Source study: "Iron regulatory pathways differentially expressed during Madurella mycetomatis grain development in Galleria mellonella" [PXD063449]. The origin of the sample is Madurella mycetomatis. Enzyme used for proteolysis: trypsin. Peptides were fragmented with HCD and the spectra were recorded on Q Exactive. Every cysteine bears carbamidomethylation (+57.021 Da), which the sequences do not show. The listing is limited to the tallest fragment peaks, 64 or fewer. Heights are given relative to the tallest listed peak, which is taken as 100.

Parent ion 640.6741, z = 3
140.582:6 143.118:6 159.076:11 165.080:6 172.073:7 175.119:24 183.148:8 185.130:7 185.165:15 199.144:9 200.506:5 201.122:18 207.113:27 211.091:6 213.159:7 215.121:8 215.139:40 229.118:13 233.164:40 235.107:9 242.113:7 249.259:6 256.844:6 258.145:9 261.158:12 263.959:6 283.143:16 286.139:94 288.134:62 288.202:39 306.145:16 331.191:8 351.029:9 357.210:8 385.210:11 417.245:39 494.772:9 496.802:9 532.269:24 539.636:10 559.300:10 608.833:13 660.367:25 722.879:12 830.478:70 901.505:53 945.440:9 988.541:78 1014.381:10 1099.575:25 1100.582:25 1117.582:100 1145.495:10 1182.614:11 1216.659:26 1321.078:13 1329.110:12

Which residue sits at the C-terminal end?
Arginine, i.e. R.

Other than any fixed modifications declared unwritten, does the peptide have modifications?
No, there is none to report.

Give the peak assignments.
b(2) at 159.076 | y(1) at 175.119 | int(LV-CO) at 185.165 | int(DL-CO) at 201.122 | int(SF-CO) at 207.113 | int(LV) at 213.159 | int(DL) at 229.118 | int(FI-CO) at 233.164 | int(SF) at 235.107 | int(FI) at 261.158 | int(IGD) at 286.139 | b(3)-H2O at 288.134 | y(2) at 288.202 | b(3) at 306.145 | int(LKD) at 357.210 | int(GDLV) at 385.210 | y(3) at 417.245 | y(9)++ at 494.772 | y(4) at 532.269 | y(10)++ at 559.300 | y(11)++ at 608.833 | y(5) at 660.367 | y(13)++ at 722.879 | y(7) at 830.478 | y(8) at 901.505 | y(9) at 988.541 | y(10)-H2O at 1099.575 | y(10)-H2O iso1 at 1100.582 | y(10) at 1117.582 | y(11) at 1216.659

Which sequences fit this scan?
ASFIGDLVESAGLKDELR (near certain, 99%)

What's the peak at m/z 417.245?
Peak m/z 417.245 -> y(3): the last 3 residues (ELR), charge 1+.

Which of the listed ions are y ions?
y1, y2, y3, y4, y5, y7, y8, y9, y10, y11 and y13.

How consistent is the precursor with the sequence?
From the calculated m/z, 640.6739, an error of +0.2 ppm follows.

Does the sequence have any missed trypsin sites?
1 left uncut: after K14.